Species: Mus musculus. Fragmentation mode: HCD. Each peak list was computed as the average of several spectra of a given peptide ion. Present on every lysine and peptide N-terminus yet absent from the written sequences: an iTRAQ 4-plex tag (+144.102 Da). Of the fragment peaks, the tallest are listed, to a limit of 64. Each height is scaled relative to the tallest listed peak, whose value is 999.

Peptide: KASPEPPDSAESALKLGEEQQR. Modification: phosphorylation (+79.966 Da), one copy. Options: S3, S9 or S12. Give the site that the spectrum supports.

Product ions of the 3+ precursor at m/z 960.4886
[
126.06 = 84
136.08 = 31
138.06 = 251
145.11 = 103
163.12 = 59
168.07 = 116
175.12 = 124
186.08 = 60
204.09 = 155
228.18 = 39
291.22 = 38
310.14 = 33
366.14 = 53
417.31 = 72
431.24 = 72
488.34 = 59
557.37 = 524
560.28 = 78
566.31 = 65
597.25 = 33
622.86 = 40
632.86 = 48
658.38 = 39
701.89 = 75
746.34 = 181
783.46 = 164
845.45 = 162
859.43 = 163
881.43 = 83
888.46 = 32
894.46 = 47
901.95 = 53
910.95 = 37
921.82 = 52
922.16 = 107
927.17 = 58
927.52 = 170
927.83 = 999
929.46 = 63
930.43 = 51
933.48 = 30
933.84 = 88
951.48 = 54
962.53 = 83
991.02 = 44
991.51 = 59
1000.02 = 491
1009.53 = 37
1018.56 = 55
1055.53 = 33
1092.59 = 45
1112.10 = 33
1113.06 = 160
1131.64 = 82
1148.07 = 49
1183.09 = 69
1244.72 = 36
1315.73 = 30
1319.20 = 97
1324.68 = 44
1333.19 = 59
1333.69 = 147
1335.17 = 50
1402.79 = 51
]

The modification is placed on S3, which gives KAS[Phospho]PEPPDSAESALKLGEEQQR. y_14^2 at 845.45, y_17^2 at 1000.02 and y_19^2 at 1113.06: consistent with S3, not with S9. A modification at S3 accounts for y_14^2 at 845.45, y_17^2 at 1000.02 and y_19^2 at 1113.06, whereas one at S12 does not.

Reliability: 0.99
Matched peaks: 175.12 -> y_1; 431.24 -> y_3; 560.28 -> y_4; 746.34 -> y_6; 859.43 -> y_7; 1131.64 -> y_8; 566.31 -> y_8^2; 1244.72 -> y_9; 622.86 -> y_9^2; 1315.73 -> y_10; 658.38 -> y_10^2; 1402.79 -> y_11; 701.89 -> y_11^2; 845.45 -> y_14^2; 951.48 -> y_16^2; 1000.02 -> y_17^2; 1113.06 -> y_19^2; 417.31 -> b_1; 488.34 -> b_2; 881.43 -> b_5; 894.46 -> y_15-17^2; 991.02 -> y_17-18^2; 991.51 -> y_17-17^2; 1055.53 -> y_18-18^2; 1183.09 -> y_21-98^2; 557.37 -> b_3-98; 783.46 -> b_5-98; 1092.59 -> b_8-98; 1018.56 -> b_16-98^2; 927.83 -> p-98^3; 310.14 -> internal PPD; 597.25 -> internal PPDSAE; 145.11 -> intact tag